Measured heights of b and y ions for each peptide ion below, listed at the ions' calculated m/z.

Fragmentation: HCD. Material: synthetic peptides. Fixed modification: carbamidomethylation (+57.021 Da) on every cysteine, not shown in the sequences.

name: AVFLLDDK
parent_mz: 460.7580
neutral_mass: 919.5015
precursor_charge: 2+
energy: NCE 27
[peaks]
* (147.11, 2) = y1
* (171.11, 34) = b2
* (262.14, 14) = y2
* (302.17, 1) = y5^2
* (318.18, 10) = b3
* (375.71, 13) = y6^2
* (377.17, 12) = y3
* (425.24, 1) = y7^2
* (431.27, 2) = b4
* (490.25, 38) = y4
* (544.35, 1) = b5
* (603.33, 27) = y5
* (659.38, 1) = b6
* (750.40, 100) = y6
* (849.47, 2) = y7

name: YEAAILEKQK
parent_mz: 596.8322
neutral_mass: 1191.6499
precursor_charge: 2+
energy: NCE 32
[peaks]
* (147.11, 7) = y1
* (275.17, 11) = y2
* (293.11, 100) = b2
* (323.20, 1) = y5^2
* (364.15, 51) = b3
* (379.74, 6) = y6^2
* (403.27, 27) = y3
* (415.26, 5) = y7^2
* (435.19, 25) = b4
* (450.78, 27) = y8^2
* (515.30, 13) = y9^2
* (532.31, 25) = y4
* (548.27, 6) = b5
* (645.39, 59) = y5
* (661.36, 2) = b6
* (758.48, 44) = y6
* (790.40, 1) = b7
* (829.51, 40) = y7
* (900.55, 93) = y8
* (918.49, 1) = b8
* (1029.59, 16) = y9
* (1046.55, 3) = b9

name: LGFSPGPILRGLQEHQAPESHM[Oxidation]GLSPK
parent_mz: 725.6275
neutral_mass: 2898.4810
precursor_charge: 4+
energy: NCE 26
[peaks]
* (147.11, 2) = y1
* (171.11, 14) = b2
* (244.17, 6) = y2
* (318.18, 13) = b3
* (331.20, 2) = y3
* (405.21, 16) = b4
* (436.72, 3) = y8^2
* (478.90, 1) = y13^3
* (501.30, 2) = y5
* (502.27, 1) = b5
* (549.77, 5) = y10^2
* (559.29, 1) = b6
* (601.33, 1) = b17^3
* (648.34, 2) = y6
* (649.31, 2) = y12^2
* (717.84, 4) = y13^2
* (751.39, 2) = b21^3
* (781.07, 6) = y21^3
* (785.40, 1) = y7
* (800.08, 8) = y22^3
* (800.40, 13) = b22^3
* (801.94, 1) = b15^2
* (832.43, 100) = y23^3
* (861.44, 40) = y24^3
* (872.43, 2) = y8
* (901.49, 3) = b17^2
* (910.47, 16) = y25^3
* (929.47, 30) = y26^3
* (1014.54, 2) = b19^2
* (1098.52, 6) = y10
* (1169.56, 3) = y11
* (1297.62, 1) = y12

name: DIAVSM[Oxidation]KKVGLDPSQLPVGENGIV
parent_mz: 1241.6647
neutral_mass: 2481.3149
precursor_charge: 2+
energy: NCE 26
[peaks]
* (229.12, 5) = b2
* (300.16, 24) = b3
* (399.22, 10) = b4
* (588.30, 7) = y6
* (784.42, 100) = y8
* (889.48, 10) = b8
* (897.50, 19) = y9
* (948.02, 5) = b18^2
* (988.55, 21) = b9
* (1041.05, 7) = b20^2
* (1042.56, 8) = y20^2
* (1127.61, 9) = y22^2
* (1158.66, 13) = b11
* (1184.15, 33) = y23^2
* (1209.65, 98) = y12
* (1273.68, 57) = b12

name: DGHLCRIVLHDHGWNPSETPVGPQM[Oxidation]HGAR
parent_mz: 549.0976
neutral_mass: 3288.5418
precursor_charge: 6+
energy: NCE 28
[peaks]
* (175.12, 5) = y1
* (212.10, 1) = b4^2
* (246.16, 4) = y2
* (303.18, 10) = y3
* (310.11, 6) = b3
* (355.85, 29) = y10^3
* (370.17, 2) = b6^2
* (389.53, 3) = y11^3
* (406.70, 18) = y7^2
* (423.20, 2) = b4
* (426.71, 3) = b7^2
* (435.21, 62) = y8^2
* (440.24, 13) = y4
* (476.25, 8) = b8^2
* (484.74, 25) = y9^2
* (485.24, 16) = b12^3
* (504.25, 5) = b13^3
* (533.27, 68) = y10^2
* (566.28, 12) = b14^3
* (583.79, 14) = y11^2
* (587.27, 5) = y5
* (601.32, 4) = b10^2
* (604.29, 100) = b15^3
* (636.64, 6) = b16^3
* (648.31, 3) = y12^2
* (658.83, 9) = b11^2
* (665.65, 4) = b17^3
* (708.67, 3) = b18^3
* (715.33, 3) = y6
* (727.36, 8) = b12^2
* (742.35, 3) = b19^3
* (755.87, 11) = b13^2
* (812.38, 8) = y7
* (813.39, 3) = y22^3
* (848.91, 10) = b14^2
* (869.40, 19) = y8
* (905.93, 35) = b15^2
* (968.47, 3) = y9
* (1064.57, 3) = b9
* (1316.65, 2) = b11

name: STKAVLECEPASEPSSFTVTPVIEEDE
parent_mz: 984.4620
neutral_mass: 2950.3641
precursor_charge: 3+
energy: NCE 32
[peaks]
* (148.06, 60) = y1
* (159.09, 12) = b3^2
* (263.09, 100) = y2
* (487.29, 37) = b5
* (521.17, 18) = y4
* (600.37, 36) = b6
* (634.26, 11) = y5
* (729.41, 13) = b7
* (830.38, 60) = y7
* (889.44, 12) = b8
* (931.43, 40) = y8
* (961.45, 13) = b18^2
* (1018.49, 59) = b9
* (1186.58, 15) = b11
* (1273.61, 11) = b12
* (1402.65, 39) = b13
* (1402.66, 39) = b26^2

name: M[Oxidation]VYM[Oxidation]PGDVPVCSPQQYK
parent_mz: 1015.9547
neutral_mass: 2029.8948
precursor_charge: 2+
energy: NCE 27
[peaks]
* (147.11, 1) = y1
* (247.11, 13) = b2
* (310.18, 3) = y2
* (410.17, 39) = b3
* (438.23, 3) = y3
* (553.77, 2) = y9^2
* (557.21, 34) = b4
* (663.35, 17) = y5
* (711.28, 2) = b6
* (737.85, 26) = y13^2
* (750.38, 10) = y6
* (811.37, 9) = y14^2
* (826.31, 5) = b7
* (892.90, 4) = y15^2
* (910.41, 13) = y7
* (925.38, 18) = b8
* (1009.48, 3) = y8
* (1106.53, 90) = y9
* (1121.50, 1) = b10
* (1205.60, 18) = y10
* (1320.63, 5) = y11
* (1368.56, 2) = b12
* (1377.65, 6) = y12
* (1474.70, 100) = y13
* (1593.67, 1) = b14
* (1621.73, 8) = y14
* (1721.73, 1) = b15
* (1784.80, 3) = y15

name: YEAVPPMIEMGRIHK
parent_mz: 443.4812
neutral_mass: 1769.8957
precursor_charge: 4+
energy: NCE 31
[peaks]
* (147.11, 56) = y1
* (284.17, 5) = y2
* (293.11, 58) = b2
* (364.15, 100) = b3
* (371.21, 12) = y6^2
* (435.73, 22) = y7^2
* (436.90, 16) = y11^3
* (463.22, 65) = b4
* (492.28, 55) = y8^2
* (542.27, 4) = b14^3
* (557.80, 27) = y9^2
* (560.27, 26) = b5
* (606.32, 48) = y10^2
* (610.38, 17) = y5
* (654.85, 16) = y11^2
* (657.32, 12) = b6
* (741.42, 35) = y6
* (870.46, 31) = y7
* (983.55, 19) = y8
* (1114.59, 3) = y9

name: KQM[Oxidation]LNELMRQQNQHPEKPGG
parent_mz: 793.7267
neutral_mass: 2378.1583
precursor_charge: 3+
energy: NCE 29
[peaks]
* (230.11, 100) = y3
* (244.13, 7) = y5^2
* (257.16, 9) = b2
* (358.21, 27) = y4
* (584.30, 48) = y6
* (688.34, 6) = y12^2
* (721.36, 8) = y7
* (753.87, 6) = y13^2
* (760.37, 8) = b6
* (765.88, 6) = b12^2
* (810.41, 8) = y14^2
* (829.91, 16) = b13^2
* (874.93, 6) = y15^2
* (898.44, 47) = b14^2
* (931.95, 14) = y16^2
* (988.49, 12) = y17^2
* (1011.49, 18) = b16^2
* (1062.01, 30) = y18^2
* (1075.53, 27) = b17^2
* (1126.04, 12) = y19^2